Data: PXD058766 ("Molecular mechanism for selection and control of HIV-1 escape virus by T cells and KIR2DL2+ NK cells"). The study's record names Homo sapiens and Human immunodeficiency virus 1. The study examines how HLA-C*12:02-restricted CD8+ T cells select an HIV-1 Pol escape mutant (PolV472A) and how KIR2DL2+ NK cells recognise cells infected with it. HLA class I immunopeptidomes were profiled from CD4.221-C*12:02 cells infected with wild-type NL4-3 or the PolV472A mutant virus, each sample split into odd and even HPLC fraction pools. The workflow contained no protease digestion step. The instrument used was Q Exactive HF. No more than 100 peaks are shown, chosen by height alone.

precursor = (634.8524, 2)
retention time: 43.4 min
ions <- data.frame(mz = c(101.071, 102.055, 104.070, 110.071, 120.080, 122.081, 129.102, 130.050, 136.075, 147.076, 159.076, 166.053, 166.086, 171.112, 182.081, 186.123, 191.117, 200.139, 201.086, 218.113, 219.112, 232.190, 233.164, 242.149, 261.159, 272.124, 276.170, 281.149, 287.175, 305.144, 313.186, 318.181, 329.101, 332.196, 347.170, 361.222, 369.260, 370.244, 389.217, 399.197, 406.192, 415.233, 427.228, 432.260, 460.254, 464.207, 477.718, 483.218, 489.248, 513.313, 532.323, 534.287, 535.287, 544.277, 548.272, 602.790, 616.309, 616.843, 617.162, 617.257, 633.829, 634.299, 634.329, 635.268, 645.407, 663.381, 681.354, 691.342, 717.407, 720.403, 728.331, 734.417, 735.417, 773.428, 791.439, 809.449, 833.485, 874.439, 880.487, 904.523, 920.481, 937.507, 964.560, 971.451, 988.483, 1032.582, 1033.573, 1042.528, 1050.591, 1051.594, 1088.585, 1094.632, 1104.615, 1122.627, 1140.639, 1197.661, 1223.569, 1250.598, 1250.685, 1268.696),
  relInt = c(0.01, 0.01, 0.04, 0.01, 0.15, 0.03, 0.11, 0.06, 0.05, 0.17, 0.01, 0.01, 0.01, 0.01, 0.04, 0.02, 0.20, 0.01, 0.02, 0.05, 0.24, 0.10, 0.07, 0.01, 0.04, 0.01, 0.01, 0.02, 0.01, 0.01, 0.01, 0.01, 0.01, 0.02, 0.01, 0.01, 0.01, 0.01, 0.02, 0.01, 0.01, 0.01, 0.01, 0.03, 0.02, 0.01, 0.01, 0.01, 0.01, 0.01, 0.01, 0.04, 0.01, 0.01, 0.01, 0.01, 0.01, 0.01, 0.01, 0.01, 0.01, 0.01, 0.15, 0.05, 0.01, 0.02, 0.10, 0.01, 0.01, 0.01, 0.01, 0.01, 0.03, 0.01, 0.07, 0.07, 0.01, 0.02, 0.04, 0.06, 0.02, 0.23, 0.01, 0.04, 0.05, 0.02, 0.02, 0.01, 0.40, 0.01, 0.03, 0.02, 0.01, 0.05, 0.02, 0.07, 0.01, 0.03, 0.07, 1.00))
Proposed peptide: AFLGAKFKTSAQ
Est. probability: 99%
Modified residues: none
Precursor mass error: -1.8 ppm
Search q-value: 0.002
Protein match: C-X-C chemokine receptor type 4 (CXCR4, P61073)
Residues: 303-314
Order taken from the database: none
Annotated peaks: Q immonium = 101.071 | F immonium = 120.080 | y1-NH3 = 130.050 | y1 = 147.076 | int. SA = 159.076 | int. LG = 171.112 | a2 = 191.117 | int. AK = 200.139 | y2-NH3 = 201.086 | y2 = 218.113 | b2 = 219.112 | int. FL-CO = 233.164 | int. LGA = 242.149 | int. FL = 261.159 | int. KF = 276.170 | y3 = 305.144 | int. FLG = 318.181 | b3 = 332.196 | a4 = 361.222 | int. LGAK = 370.244 | b4 = 389.217 | y4 = 406.192 | b8^2 = 432.260 | b5 = 460.254 | y5 = 534.287 | y5 13C = 535.287 | y6 = 681.354 | b7-H2O = 717.407 | b7 = 735.417 | y7-H2O = 791.439 | y7 = 809.449 | y8 = 880.487 | y9-NH3 = 920.481 | y9 = 937.507 | b9 = 964.560 | y10-H2O = 1032.582 | y10 = 1050.591 | y10 13C = 1051.594 | a11 = 1094.632 | b11-H2O = 1104.615 | b11 = 1122.627 | y11 = 1197.661 | precursor = 1268.696